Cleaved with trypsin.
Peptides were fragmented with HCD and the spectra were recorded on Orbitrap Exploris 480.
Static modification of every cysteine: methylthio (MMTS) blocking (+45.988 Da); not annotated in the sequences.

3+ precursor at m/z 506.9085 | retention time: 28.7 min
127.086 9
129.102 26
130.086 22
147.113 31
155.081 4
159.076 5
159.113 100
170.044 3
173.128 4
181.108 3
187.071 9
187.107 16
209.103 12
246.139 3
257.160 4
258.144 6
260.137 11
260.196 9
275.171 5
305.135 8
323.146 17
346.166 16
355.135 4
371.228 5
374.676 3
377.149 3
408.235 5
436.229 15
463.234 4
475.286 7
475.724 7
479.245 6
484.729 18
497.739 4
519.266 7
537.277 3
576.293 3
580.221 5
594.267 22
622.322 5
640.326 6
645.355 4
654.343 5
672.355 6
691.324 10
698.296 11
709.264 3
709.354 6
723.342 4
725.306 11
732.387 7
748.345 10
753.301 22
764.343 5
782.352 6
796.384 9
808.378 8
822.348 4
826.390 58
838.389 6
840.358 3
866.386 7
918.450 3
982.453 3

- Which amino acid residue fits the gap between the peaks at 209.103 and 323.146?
  The match is asparagine (N): gap 114.043, residue mass 114.043.

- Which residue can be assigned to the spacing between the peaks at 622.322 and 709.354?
  The spacing comes out at 87.032. That corresponds to serine (S), residue mass 87.032.

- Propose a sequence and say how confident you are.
  HANLTGESSM(ox)SLQK
Chance of being right: 0.99

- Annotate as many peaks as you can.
  y(1)-H2O at 129.102 | y(1)-NH3 at 130.086 | y(1) at 147.113 | a(2) at 181.108 | b(2) at 209.103 | y(2)-H2O at 257.160 | y(2)-NH3 at 258.144 | b(5)-H2O++ at 260.137 | y(2) at 275.171 | b(3)-H2O at 305.135 | b(3) at 323.146 | y(3)-NH3 at 371.228 | a(4) at 408.235 | b(4) at 436.229 | y(4) at 475.286 | b(5)-H2O at 519.266 | b(5) at 537.277 | b(6)-H2O at 576.293 | y(5) at 622.322 | y(6)-CH4SO at 645.355 | y(6) at 709.354 | b(7) at 723.342 | y(7)-CH4SO at 732.387 | y(7) at 796.384 | y(9)-CH4SO at 918.450 | y(9) at 982.453

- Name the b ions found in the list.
  b2, b3, b4, b5 and b7.

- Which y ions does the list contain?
  y1, y2, y4, y5, y6, y7 and y9.